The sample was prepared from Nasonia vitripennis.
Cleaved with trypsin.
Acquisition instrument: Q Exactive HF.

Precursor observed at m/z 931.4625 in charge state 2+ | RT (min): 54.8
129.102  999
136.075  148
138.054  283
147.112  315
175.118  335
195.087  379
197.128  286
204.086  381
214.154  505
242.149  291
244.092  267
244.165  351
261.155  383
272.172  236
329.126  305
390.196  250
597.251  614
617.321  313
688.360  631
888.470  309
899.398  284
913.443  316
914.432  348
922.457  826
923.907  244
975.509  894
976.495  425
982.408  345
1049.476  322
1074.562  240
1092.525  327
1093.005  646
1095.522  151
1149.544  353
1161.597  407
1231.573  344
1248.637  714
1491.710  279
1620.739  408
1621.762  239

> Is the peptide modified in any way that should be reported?
No reportable modification.

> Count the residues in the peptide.
Peptide length = 17 residues.

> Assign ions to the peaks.
- 147.112: y1 +K
- 261.155: y2 +N
- 390.196: y3 +E
- 617.321: y5 +NL
- 688.360: y6 +A
- 888.470: y8 +SI
- 975.509: y9 +S
- 1074.562: y10 +V
- 1161.597: y11 +S
- 1248.637: y12 +S
- 1491.710: y14 +NE
- 1620.739: y15 +E
- 242.149: b2 +QL
- 129.102: y1-H2O
- 597.251: b5-NH3
- 214.154: a2
- 922.457: prec-H2O++
- 244.092: EN internal

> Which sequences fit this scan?
1. QLENESSVSSIANLENK (confidence 0.99)